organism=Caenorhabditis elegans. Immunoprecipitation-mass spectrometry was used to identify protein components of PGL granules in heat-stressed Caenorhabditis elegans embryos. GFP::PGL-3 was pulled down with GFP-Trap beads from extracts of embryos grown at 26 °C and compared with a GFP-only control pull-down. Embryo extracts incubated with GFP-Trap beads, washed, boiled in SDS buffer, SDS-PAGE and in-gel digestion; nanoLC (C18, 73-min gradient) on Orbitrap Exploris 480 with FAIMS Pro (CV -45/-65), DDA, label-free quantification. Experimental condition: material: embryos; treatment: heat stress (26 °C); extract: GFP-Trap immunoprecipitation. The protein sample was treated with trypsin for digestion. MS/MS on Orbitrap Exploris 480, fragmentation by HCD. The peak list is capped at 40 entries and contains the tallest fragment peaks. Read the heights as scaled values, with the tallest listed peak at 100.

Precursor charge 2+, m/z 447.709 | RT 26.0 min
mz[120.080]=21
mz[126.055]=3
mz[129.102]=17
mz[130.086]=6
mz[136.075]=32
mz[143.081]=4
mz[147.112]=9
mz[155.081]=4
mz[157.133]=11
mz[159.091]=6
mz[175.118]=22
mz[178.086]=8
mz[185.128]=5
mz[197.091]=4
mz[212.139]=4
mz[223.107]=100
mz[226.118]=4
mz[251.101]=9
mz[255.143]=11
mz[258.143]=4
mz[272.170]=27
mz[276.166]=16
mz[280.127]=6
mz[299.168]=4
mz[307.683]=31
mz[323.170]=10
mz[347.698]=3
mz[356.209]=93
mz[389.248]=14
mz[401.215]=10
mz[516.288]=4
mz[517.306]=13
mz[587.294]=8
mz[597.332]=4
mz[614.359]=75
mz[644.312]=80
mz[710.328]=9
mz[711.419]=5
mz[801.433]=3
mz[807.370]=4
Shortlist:
#1 SYGWEPR [0.99]
Intensity explained: 45%
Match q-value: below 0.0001
Protein match: Ubiquitin conjugation factor E4 ufd-2 (ufd-2, Q09349)
Protein positions: 825-831
Taxon: Caenorhabditis elegans
Observed mass: 893.403 Da
Fragment annotation: 223.107 is a(2), 644.312 is y(5), 136.075 is imm Y, 272.170 is y(2), 175.118 is y(1), 255.143 is y(2)-NH3, 401.215 is y(3), 251.101 is b(2), 587.294 is y(4), 280.127 is a(3), 159.091 is imm W, 807.370 is y(6)